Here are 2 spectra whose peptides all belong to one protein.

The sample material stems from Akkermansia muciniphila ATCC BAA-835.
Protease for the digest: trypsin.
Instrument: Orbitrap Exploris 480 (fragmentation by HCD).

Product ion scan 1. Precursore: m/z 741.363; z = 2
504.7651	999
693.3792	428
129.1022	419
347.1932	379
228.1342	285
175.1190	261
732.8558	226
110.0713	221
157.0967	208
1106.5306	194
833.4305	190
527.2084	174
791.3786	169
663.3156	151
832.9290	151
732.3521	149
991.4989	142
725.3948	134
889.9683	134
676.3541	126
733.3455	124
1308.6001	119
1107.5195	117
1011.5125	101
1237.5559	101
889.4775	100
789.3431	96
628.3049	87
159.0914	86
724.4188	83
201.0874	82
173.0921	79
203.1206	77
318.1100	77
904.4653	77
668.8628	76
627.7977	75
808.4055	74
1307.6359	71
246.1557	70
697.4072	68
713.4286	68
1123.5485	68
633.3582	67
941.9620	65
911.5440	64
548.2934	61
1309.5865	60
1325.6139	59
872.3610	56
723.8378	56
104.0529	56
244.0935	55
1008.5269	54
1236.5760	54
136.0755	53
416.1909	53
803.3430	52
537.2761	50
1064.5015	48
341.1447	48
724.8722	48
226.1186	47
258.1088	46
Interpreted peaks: 175.1190 = y1 +R, 246.1557 = y2 +A, 693.3792 = y5 +QYR, 808.4055 = y6 +D, 1008.5269 = y8 +SL, 504.7651 = y8^2, 1123.5485 = y9 +D, 627.7977 = y10^2 +M, 1325.6139 = y11 +A, 663.3156 = y11^2, 157.0967 = b2 +GV, 228.1342 = b3 +A, 789.3431 = b8, 1236.5760 = b11 +QYR, 548.2934 = y4-17, 676.3541 = y5-17, 791.3786 = y6-17, 904.4653 = y7-17, 991.4989 = y8-17, 1106.5306 = y9-17, 1237.5559 = y10-17, 1308.6001 = y11-17, 129.1022 = a2, 732.3521 = parent-18^2, 244.0935 = int DQ, 318.1100 = int AMD, 104.0529 = M immonium, 136.0755 = Y immonium, 628.3049 = y10^2 iso1, 732.8558 = parent-18^2 iso1
Suggested sequence: GVAMDSLDQYRAR - confident, 99%

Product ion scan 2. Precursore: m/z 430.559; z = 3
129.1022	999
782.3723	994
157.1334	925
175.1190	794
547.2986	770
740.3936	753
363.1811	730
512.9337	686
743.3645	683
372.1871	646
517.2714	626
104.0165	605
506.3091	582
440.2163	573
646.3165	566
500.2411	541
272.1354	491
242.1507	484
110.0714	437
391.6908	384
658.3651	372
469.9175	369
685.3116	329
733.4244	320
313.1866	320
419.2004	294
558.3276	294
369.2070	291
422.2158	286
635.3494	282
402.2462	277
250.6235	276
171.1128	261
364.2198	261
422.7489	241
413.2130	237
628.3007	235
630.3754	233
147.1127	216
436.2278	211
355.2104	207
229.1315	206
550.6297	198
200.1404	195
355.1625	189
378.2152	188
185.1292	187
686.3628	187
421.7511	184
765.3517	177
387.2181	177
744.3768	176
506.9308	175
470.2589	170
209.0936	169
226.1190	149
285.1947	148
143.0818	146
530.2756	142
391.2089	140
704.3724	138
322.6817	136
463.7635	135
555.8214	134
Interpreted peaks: 175.1190 = y1 +R, 402.2462 = y3 +VQ, 517.2714 = y4 +D, 646.3165 = y5 +E, 743.3645 = y6 +P, 372.1871 = y6^2, 272.1354 = b2 +RD, 419.2004 = b3 +F, 547.2986 = b4 +K, 322.6817 = b5^2 +P, 500.2411 = y4-17, 250.6235 = y4-17^2, 628.3007 = y5-18, 363.1811 = y6-18^2, 530.2756 = b4-17, 391.2089 = a3
Suggested sequence: RDFKPEDVQR - confident, 99%

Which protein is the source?
Nitroreductase (Amuc_1440, B2UKY9).

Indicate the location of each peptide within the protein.
RDFKPEDVQR (88-97), GVAMDSLDQYRAR (107-119).

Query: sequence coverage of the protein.
Coverage by residue: 23 of 215 (11%).